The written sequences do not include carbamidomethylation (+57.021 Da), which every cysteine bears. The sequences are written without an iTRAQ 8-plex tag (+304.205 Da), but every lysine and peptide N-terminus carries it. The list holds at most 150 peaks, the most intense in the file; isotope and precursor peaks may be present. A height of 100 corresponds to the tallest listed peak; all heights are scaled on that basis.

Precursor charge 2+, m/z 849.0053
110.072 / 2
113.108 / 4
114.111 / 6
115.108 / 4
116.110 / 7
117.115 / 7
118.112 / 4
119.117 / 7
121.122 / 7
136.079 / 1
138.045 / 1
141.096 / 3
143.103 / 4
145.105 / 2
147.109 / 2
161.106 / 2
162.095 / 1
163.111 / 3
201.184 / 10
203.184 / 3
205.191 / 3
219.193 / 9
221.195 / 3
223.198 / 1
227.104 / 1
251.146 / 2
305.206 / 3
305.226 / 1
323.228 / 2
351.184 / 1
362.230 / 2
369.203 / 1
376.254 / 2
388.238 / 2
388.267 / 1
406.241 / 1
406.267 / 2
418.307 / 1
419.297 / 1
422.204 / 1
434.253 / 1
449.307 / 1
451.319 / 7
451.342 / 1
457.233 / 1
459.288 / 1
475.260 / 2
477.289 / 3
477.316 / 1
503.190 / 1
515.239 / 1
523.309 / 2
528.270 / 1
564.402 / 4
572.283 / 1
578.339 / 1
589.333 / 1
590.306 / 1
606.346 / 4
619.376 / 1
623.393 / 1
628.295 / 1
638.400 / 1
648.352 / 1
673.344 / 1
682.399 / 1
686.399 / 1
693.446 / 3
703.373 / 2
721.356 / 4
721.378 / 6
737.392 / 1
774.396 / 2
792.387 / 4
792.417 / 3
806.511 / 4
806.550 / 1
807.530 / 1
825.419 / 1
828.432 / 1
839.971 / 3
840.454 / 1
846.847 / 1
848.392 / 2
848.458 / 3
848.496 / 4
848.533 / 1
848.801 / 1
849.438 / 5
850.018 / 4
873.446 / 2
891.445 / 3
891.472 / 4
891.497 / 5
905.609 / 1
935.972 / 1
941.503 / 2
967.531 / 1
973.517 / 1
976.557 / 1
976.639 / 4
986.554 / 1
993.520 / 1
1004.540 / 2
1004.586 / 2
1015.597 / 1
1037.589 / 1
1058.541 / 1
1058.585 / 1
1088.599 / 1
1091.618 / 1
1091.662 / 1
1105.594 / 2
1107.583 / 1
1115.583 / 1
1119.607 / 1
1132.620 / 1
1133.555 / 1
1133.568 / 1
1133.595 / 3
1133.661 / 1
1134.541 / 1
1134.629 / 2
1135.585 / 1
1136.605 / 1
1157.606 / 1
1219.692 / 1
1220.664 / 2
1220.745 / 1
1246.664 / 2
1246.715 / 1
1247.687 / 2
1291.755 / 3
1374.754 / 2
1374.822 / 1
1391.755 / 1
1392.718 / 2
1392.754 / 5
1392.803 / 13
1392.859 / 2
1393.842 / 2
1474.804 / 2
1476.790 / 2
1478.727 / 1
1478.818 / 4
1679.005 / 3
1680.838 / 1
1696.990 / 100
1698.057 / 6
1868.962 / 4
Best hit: TAEDAVLELK
Confidence: confident, 99%
Formula: C61[13C]14H129N17[15N]2O24
Calculated monoisotopic mass: 1695.9868 Da
Error: +5.4 ppm
Explained intensity: 48%
Bond coverage: 9 of 9
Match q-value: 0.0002
Protein match: HpcH/HpaI aldolase/citrate lyase domain-containing protein (Ahy_B04g069020, A0A444ZBE2)
Protein positions: 208-217
Observed mass: 1695.996 Da
Fragment assignments: tag reporter 113.11, tag reporter 114.11, tag reporter 115.11, tag reporter 116.11, tag reporter 117.12, tag reporter 118.11, tag reporter 119.12, tag reporter 121.12, b1 406.27, a2 449.31, y1 451.32, b2-H2O 459.29, b2 477.29, y2 564.40, a3 578.34, b3 606.35, y3 693.45, b4 721.38, b5-H2O 774.40, b5 792.42, b6-H2O 873.45, b6 891.47, y5 905.61, y6 976.64, b7-H2O 986.55, b7 1004.54, y7 1091.66, b8-H2O 1115.58, b8 1133.60, b9 1246.66, y9 1291.76, precursor 1696.99

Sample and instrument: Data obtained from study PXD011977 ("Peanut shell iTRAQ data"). The sample was prepared from Arachis hypogaea. Conditions of this sample: run type: fraction series; material: shell; extract: high-pH reversed-phase peptide fraction; itraq channels: mixed treatment conditions. The digestion used trypsin. The instrument in this experiment was TripleTOF 5600.